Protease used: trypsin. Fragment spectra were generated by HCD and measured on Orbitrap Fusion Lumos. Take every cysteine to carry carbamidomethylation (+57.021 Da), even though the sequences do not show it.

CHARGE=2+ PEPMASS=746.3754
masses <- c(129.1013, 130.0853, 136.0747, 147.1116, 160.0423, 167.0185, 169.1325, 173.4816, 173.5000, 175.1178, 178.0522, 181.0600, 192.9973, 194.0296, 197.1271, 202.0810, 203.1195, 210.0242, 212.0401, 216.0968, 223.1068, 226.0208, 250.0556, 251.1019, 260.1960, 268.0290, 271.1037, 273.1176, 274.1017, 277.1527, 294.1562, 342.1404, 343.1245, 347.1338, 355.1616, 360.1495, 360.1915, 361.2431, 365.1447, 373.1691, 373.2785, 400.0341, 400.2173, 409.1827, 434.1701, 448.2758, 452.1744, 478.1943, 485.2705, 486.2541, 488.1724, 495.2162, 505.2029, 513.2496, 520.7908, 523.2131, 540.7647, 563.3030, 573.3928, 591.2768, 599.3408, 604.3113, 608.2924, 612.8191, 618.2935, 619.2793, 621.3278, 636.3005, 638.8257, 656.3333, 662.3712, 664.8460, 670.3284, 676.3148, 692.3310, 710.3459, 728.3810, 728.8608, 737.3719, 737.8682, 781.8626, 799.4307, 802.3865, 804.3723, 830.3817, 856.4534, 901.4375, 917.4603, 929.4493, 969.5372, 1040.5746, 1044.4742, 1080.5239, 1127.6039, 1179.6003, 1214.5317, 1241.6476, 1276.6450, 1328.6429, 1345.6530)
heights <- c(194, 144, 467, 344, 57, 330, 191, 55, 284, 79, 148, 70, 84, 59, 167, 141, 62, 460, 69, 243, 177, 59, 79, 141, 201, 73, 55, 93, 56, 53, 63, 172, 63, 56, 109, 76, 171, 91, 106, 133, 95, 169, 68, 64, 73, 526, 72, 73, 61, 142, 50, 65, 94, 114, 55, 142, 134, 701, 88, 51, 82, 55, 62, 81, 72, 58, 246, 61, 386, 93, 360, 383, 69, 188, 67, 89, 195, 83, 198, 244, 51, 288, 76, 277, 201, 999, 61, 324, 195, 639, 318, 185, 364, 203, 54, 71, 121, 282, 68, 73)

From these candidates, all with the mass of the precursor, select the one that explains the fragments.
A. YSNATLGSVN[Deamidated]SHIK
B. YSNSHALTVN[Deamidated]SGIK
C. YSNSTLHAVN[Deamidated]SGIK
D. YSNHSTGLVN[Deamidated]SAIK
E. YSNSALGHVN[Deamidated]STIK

E; YSNSALGHVN[Deamidated]STIK. Per candidate, the matched b and y ions number 9 for A, 12 for B, 12 for C, 9 for D and 26 for E.

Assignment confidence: 99%
Labelled peaks:
  147.1116 y1
  260.1960 y2
  361.2431 y3
  448.2758 y4
  563.3030 y5
  662.3712 y6
  799.4307 y7
  400.2173 y7++
  856.4534 y8
  969.5372 y9
  485.2705 y9++
  1040.5746 y10
  520.7908 y10++
  1127.6039 y11
  1241.6476 y12
  621.3278 y12++
  664.8460 y13++
  251.1019 b2
  365.1447 b3
  452.1744 b4
  523.2131 b5
  636.3005 b6
  830.3817 b8
  929.4493 b9
  1044.4742 b10
  1345.6530 b13
  129.1013 y1-H2O
  130.0853 y1-NH3
  612.8191 y12-NH3++
  656.3333 y13-NH3++
  347.1338 b3-H2O
  434.1701 b4-H2O
  505.2029 b5-H2O
  618.2935 b6-H2O
  619.2793 b6-NH3
  1214.5317 b12-H2O
  223.1068 a2
  495.2162 a5
  802.3865 a8
  737.3719 p-H2O++
  737.8682 p-NH3++
  202.0810 int SN
  273.1176 int NSA
  294.1562 int GHV
  360.1495 int SNSA
  409.1827 int GHVN[Deamidated]
  136.0747 Y immonium